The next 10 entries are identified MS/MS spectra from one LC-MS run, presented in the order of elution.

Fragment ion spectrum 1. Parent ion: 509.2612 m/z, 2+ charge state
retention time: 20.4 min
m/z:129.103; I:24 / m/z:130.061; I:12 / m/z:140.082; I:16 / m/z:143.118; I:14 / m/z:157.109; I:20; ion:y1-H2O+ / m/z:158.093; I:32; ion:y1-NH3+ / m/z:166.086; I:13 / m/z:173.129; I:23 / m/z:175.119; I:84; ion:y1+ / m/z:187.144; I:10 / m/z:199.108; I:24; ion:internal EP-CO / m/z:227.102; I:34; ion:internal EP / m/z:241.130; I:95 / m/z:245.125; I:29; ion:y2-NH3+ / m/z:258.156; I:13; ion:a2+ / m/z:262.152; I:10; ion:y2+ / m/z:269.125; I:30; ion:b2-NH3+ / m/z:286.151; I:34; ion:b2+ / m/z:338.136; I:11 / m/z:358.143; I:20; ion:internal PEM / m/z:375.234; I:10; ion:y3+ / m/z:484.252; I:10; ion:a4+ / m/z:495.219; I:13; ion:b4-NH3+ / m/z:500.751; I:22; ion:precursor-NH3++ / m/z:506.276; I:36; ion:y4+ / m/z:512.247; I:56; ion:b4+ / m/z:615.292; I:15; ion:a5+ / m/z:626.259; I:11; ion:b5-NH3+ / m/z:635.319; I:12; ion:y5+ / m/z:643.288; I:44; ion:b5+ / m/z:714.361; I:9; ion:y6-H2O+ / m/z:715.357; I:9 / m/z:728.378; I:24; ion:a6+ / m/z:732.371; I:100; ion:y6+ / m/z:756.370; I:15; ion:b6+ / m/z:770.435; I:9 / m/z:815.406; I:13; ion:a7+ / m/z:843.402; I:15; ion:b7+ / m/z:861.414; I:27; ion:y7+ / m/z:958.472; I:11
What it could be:
- REPEMLSR (0.99)
Monoisotopic mass: 1016.5073 Da | Matched intensity: 75% | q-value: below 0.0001 | From protein: Isoleucine--tRNA ligase (ileS, B4F2T5) | Taxon: Proteus mirabilis | Observed mass: 1016.508 Da

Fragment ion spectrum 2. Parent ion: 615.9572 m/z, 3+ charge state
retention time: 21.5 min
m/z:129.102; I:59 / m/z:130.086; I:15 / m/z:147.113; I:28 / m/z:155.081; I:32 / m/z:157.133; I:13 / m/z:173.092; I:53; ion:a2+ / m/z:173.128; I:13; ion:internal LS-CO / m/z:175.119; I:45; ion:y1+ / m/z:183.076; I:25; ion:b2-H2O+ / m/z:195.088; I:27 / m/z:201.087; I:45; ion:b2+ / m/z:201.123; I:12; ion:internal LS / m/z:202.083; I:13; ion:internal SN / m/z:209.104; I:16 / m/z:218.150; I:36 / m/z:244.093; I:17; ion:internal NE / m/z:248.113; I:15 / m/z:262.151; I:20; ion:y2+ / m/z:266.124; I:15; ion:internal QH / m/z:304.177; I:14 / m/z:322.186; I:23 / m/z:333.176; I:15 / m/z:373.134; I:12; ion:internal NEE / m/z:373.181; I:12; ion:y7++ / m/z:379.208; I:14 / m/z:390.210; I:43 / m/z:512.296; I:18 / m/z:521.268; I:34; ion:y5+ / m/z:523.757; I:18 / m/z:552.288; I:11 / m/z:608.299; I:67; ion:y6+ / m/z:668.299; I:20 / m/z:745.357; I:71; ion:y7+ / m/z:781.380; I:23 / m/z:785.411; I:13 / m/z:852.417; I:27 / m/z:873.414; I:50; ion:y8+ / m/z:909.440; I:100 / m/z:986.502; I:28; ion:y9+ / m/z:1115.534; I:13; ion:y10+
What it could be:
- EALSSNEELQHSGTTSR (0.99)
Monoisotopic mass: 1844.8500 Da | Matched intensity: 48% | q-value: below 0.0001 | From protein: Tellurium resistance protein (terW, B4EW81) | Taxon: Proteus mirabilis | Observed mass: 1844.850 Da
Likely also present: LAHGALYDTNR (2+), giving b3+ 322.186, b4+ 379.208, y3+ 390.210, y5+ 668.299, y6+ 781.380, y7+ 852.417, y8+ 909.440

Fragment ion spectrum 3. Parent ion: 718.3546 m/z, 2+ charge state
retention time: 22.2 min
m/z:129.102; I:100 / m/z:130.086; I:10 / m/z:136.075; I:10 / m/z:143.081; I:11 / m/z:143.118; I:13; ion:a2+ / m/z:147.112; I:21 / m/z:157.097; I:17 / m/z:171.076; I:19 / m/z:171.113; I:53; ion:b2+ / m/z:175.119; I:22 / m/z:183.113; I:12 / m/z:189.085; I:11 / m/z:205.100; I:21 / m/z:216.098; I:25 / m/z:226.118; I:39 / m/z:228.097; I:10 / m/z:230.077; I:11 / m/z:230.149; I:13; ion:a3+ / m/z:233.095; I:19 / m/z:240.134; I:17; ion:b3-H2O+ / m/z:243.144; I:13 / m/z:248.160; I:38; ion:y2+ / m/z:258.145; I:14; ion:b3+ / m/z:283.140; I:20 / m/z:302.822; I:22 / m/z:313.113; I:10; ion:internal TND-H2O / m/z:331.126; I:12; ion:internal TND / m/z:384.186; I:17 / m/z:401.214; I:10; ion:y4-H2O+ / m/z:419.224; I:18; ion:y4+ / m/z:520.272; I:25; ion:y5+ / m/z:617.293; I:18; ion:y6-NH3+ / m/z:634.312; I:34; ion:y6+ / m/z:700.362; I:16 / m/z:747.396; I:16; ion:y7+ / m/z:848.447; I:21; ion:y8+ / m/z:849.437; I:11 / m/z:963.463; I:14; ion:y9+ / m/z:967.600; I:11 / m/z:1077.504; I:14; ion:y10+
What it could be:
- LGSTNDTLNTGNKT (0.99)
Monoisotopic mass: 1434.6951 Da | Matched intensity: 42% | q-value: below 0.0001 | From protein: Lipoprotein (PMI2850, B4EZ90) | Taxon: Proteus mirabilis | Observed mass: 1434.695 Da

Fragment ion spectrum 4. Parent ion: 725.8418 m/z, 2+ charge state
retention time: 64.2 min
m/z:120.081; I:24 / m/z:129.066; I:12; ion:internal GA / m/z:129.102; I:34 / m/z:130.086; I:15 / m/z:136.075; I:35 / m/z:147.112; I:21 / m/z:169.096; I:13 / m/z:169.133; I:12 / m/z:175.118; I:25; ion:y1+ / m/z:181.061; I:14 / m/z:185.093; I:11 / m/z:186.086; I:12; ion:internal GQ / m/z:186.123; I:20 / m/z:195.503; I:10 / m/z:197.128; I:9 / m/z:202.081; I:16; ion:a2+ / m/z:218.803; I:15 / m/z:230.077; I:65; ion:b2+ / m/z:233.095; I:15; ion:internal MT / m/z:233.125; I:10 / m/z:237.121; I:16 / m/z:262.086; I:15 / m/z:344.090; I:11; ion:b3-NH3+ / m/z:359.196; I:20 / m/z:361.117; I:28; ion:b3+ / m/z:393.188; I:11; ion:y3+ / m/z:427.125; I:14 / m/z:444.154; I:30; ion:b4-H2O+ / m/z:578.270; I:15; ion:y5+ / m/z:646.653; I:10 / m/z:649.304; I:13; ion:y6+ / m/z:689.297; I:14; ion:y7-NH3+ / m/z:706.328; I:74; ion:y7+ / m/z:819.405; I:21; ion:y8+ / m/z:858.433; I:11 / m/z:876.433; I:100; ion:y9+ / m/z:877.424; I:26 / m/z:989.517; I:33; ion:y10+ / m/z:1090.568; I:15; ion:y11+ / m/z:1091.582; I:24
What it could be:
- NDMTIGIGAGQMSR (0.99)
Monoisotopic mass: 1449.6704 Da | Matched intensity: 57% | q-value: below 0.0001 | From protein: Bifunctional purine biosynthesis protein PurH (purH, B4EYT2) | Taxon: Proteus mirabilis | Observed mass: 1449.669 Da

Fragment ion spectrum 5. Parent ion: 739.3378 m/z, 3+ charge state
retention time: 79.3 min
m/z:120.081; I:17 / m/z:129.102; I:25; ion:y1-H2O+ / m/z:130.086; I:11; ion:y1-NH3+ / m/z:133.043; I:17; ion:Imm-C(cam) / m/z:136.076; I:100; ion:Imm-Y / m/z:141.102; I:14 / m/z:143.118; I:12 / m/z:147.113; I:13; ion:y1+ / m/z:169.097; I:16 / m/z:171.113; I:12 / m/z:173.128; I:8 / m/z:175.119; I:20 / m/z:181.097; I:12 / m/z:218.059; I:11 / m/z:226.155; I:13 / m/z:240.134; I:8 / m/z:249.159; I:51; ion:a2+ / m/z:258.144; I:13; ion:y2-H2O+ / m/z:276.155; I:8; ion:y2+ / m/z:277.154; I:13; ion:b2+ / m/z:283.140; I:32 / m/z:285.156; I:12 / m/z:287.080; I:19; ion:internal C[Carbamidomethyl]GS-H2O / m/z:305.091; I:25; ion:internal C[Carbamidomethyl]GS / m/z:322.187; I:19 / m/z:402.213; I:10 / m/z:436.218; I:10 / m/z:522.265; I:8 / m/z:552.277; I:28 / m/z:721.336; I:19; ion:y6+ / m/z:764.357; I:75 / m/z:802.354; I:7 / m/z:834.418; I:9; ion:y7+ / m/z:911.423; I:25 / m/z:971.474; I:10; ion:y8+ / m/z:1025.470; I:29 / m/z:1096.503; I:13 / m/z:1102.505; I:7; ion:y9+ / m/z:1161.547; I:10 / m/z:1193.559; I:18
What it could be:
- IYC[Carbamidomethyl]GSIGAEYMHITNTEEK (0.90)
Monoisotopic mass: 2214.9926 Da | Matched intensity: 43% | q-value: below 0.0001 | From protein: 2-oxoglutarate dehydrogenase E1 component (sucA, B4ESQ9) | Taxon: Proteus mirabilis | Observed mass: 2214.992 Da
Likely also present: IGNPANFPDTEFR (2+), giving b2+ 171.113, y1+ 175.119, b3+ 285.156, y2+ 322.187, y4+ 552.277, y6+ 764.357, y7+ 911.423, y8+ 1025.470, y9+ 1096.503, y10+ 1193.559

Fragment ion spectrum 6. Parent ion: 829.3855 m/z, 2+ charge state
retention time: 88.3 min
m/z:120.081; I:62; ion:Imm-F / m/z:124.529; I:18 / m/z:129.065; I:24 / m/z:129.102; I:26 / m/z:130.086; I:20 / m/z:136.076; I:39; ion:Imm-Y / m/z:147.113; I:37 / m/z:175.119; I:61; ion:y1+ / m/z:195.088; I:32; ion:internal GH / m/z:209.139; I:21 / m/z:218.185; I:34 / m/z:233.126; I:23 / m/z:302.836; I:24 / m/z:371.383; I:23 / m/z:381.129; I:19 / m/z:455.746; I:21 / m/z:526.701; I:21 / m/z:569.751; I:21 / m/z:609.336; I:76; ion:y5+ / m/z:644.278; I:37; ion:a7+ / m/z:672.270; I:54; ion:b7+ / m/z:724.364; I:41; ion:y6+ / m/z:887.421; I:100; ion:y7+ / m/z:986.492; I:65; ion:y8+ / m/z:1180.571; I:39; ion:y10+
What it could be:
- ASDGFGHVYDFVSTR (0.90)
Monoisotopic mass: 1656.7532 Da | Matched intensity: 65% | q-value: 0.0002 | From protein: TonB-dependent receptor (PMI0842, B4ETB0) | Taxon: Proteus mirabilis | Observed mass: 1656.756 Da

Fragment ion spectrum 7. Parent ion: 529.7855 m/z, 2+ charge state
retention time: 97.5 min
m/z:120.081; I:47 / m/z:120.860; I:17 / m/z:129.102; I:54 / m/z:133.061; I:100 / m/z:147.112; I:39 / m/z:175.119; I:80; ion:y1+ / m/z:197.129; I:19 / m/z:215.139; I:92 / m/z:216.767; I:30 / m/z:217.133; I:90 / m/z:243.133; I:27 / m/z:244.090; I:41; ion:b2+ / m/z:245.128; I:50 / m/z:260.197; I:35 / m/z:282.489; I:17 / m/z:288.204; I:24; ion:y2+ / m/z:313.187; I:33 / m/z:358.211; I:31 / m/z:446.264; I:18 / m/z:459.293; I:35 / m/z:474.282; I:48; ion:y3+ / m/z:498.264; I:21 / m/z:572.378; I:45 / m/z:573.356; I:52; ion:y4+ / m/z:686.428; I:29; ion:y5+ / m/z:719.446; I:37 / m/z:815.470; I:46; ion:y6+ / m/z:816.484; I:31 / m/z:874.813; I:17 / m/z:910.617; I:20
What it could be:
- DQELVWIR (0.99)
Monoisotopic mass: 1057.5556 Da | Matched intensity: 26% | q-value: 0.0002 | Observed mass: 1057.556 Da

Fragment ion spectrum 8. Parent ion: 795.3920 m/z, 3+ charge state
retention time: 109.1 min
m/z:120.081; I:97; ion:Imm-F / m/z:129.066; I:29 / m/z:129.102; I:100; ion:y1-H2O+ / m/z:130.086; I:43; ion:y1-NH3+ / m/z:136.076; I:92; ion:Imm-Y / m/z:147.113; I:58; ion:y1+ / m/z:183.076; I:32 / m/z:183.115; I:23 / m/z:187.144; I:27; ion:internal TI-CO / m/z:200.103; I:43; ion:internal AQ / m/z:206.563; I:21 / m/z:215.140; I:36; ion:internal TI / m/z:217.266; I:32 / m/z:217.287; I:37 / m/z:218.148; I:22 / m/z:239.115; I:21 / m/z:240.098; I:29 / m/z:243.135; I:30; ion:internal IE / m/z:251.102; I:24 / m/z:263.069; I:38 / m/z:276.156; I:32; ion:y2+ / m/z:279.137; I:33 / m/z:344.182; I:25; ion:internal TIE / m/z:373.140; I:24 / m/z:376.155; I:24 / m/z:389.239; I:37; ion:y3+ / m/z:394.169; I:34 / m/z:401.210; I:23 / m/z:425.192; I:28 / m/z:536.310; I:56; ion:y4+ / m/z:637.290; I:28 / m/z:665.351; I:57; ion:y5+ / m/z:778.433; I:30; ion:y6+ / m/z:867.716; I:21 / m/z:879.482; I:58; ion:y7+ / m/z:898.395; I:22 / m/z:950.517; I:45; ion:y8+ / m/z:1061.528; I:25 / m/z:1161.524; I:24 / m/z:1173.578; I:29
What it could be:
- VKESQYDDAAAQQATIEFLEK (0.90)
Monoisotopic mass: 2383.1543 Da | Matched intensity: 58% | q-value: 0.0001 | From protein: Oligoribonuclease (orn, B4F1Z7) | Taxon: Proteus mirabilis | Observed mass: 2383.154 Da

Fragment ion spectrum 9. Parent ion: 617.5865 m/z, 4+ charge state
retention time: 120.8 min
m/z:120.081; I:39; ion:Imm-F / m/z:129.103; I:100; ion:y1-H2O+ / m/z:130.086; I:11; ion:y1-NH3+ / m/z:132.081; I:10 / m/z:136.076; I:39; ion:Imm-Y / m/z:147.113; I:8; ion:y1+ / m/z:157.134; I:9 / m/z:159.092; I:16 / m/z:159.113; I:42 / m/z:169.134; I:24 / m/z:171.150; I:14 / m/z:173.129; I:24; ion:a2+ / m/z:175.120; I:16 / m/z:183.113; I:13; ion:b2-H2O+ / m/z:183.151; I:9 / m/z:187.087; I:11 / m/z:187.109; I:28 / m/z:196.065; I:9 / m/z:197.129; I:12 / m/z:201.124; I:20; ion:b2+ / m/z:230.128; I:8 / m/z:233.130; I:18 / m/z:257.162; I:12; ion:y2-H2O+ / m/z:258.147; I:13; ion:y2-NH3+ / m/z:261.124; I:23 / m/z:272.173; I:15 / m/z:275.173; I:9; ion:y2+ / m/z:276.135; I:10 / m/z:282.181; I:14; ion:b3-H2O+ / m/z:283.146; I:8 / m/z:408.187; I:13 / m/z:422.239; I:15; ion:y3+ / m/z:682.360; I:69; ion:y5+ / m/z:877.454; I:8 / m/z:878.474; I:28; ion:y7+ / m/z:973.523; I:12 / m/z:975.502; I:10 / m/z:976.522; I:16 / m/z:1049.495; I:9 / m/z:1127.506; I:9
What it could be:
- ISVVGVYRDEETLKPVPYFQK (0.90)
Monoisotopic mass: 2466.3159 Da | Matched intensity: 53% | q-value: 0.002 | From protein: Uracil phosphoribosyltransferase (upp, B4EY88) | Taxon: Proteus mirabilis | Observed mass: 2466.317 Da

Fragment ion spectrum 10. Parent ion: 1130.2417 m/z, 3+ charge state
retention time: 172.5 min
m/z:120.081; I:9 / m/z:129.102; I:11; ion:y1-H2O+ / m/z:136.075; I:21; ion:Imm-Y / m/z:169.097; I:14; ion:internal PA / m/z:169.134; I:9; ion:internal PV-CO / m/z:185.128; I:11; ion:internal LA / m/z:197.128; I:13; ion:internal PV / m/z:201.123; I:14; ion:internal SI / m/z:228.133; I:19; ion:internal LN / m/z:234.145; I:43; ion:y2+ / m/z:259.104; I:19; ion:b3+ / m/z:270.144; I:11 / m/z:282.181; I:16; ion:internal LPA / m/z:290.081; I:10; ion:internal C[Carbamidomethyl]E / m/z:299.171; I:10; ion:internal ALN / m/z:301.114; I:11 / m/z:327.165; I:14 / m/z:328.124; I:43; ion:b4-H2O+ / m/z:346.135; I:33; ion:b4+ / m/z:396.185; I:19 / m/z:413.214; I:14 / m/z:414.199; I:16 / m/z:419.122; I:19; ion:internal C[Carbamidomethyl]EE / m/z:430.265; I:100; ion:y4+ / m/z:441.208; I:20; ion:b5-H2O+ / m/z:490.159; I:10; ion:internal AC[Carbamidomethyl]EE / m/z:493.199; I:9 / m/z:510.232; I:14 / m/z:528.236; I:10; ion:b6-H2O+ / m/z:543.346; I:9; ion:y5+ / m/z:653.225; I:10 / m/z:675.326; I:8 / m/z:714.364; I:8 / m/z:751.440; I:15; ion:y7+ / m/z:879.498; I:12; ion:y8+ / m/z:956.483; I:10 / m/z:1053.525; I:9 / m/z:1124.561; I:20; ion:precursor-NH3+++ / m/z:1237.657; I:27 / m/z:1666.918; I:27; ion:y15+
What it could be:
- SGNSISLAC[Carbamidomethyl]EEYALNLPAIETYIQHAIPVSK (0.90)
Monoisotopic mass: 3387.7021 Da | Matched intensity: 74% | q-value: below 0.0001 | From protein: ATP-dependent RNA helicase RhlB (rhlB, B4F1V3) | Taxon: Proteus mirabilis | Observed mass: 3387.703 Da

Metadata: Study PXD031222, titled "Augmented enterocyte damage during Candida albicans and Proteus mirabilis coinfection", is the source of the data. Species listed for the study: Candida albicans and Proteus mirabilis HI4320. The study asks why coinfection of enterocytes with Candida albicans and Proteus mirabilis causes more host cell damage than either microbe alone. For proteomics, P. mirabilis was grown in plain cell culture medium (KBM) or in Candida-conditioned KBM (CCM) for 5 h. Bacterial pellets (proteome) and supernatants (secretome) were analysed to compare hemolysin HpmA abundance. Sample conditions: strain: HI4320; medium: KBM cell culture medium; treatment: none (unconditioned medium); time: 5 h. Protein cleavage by trypsin. Acquired on Q Exactive HF.